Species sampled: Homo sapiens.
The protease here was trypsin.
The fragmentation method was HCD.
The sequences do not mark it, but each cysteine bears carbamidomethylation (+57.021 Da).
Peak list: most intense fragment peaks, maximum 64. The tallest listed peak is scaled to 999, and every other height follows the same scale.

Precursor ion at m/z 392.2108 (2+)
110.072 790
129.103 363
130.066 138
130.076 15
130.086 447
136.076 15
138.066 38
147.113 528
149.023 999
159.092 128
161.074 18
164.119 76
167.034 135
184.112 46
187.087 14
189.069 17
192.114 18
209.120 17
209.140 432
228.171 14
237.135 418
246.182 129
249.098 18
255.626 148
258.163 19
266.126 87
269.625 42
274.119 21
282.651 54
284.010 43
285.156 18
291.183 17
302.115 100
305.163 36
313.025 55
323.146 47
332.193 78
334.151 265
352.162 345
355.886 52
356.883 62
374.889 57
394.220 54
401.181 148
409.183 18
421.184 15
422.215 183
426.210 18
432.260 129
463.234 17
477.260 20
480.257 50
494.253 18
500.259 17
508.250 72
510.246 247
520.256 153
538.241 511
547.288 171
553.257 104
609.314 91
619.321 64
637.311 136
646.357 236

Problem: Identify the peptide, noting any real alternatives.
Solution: HVDWVK (prob. 98%)

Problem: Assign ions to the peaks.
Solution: {"immonium H": 110.07, "y1-H2O": 129.10, "y1-NH3": 130.09, "y1": 147.11, "immonium W": 159.09, "a2": 209.14, "y2-H2O": 228.17, "b2": 237.14, "y2": 246.18, "b4++": 269.63, "internal-DW-CO": 274.12, "internal-DW": 302.12, "b3-H2O": 334.15, "b3": 352.16, "internal-VDW": 401.18, "y3": 432.26, "a4": 510.25, "b4": 538.24, "y4": 547.29, "a5": 609.31, "b5": 637.31, "y5": 646.36}

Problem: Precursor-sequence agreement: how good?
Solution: The calculated m/z is 392.2110, so the error is -0.6 ppm.

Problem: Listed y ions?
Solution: y1, y2, y3, y4 and y5.